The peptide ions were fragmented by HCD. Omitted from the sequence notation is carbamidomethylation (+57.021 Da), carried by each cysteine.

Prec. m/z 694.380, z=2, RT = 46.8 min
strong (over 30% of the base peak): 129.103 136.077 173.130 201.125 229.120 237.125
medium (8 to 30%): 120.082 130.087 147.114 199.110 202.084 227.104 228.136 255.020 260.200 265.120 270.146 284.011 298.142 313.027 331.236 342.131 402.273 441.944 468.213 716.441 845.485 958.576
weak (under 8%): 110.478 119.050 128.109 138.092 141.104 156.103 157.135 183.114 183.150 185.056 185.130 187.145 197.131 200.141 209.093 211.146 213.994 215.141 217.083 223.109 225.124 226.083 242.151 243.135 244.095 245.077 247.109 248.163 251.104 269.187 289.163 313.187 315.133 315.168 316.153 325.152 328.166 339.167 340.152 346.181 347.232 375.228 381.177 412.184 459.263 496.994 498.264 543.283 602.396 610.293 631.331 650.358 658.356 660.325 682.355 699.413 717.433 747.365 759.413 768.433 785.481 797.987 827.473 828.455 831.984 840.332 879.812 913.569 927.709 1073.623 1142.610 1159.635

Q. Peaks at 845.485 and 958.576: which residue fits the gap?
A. The residue mass of leucine or isoleucine (L/I) is 113.084, which matches the gap of 113.091.

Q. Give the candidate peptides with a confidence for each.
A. DLSNLENTVAALK
Certainty: near certain

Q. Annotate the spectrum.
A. 129.103 = y1-H2O, 130.087 = y1-NH3, 147.114 = y1, 201.125 = a2, 229.120 = b2, 242.151 = internal VAA, 260.200 = y2, 298.142 = b3-H2O, 315.168 = internal LSN, 316.153 = b3, 331.236 = y3, 402.273 = y4, 412.184 = b4-H2O, 543.283 = b5, 602.396 = y6, 699.413 = y7-NH3, 716.441 = y7, 827.473 = y8-H2O, 828.455 = y8-NH3, 845.485 = y8, 958.576 = y9, 1142.610 = y11-NH3, 1159.635 = y11